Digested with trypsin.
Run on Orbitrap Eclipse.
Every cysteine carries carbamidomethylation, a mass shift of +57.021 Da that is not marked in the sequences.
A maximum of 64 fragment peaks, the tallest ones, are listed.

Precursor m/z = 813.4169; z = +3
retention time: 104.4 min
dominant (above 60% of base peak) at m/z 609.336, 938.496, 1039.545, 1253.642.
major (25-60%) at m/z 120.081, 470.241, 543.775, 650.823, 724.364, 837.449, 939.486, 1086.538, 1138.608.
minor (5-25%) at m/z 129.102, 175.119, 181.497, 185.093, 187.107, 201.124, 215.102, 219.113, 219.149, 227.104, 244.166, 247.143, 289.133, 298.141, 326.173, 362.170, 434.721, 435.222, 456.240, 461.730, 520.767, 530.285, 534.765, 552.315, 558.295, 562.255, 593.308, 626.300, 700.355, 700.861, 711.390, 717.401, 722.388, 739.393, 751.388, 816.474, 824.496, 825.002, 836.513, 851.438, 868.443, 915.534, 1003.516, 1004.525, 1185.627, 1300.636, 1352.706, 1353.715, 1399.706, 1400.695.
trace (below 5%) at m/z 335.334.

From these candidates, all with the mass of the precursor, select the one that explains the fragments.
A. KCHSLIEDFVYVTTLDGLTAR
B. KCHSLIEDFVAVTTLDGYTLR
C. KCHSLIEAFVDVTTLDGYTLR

KCHSLIEAFVDVTTLDGYTLR, listed as C. Counting the matched b and y ions gives 6 for A, 17 for B and 22 for C.

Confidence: 99%
Fragment assignments:
- 120.081: Imm-F
- 175.119: y1+
- 187.107: internal VD-CO
- 201.124: internal SL
- 215.102: internal VD
- 219.113: internal AF
- 219.149: internal FV-CO
- 247.143: internal FV
- 289.133: b2+
- 362.170: internal FVD
- 434.721: b7++
- 435.222: internal GYTL
- 461.730: b8-NH3++
- 470.241: b8++
- 534.765: b9-H2O++
- 543.775: b9++
- 552.315: y4+
- 593.308: b10++
- 609.336: y5+
- 650.823: b11++
- 700.355: b12++
- 700.861: b12++ M+1
- 724.364: y6+
- 739.393: b6+
- 837.449: y7+
- 868.443: b7+
- 938.496: y8+
- 1039.545: y9+
- 1086.538: b9+
- 1138.608: y10+
- 1253.642: y11+
- 1300.636: b11+
- 1352.706: y12+
- 1353.715: y12+ M+1
- 1399.706: b12+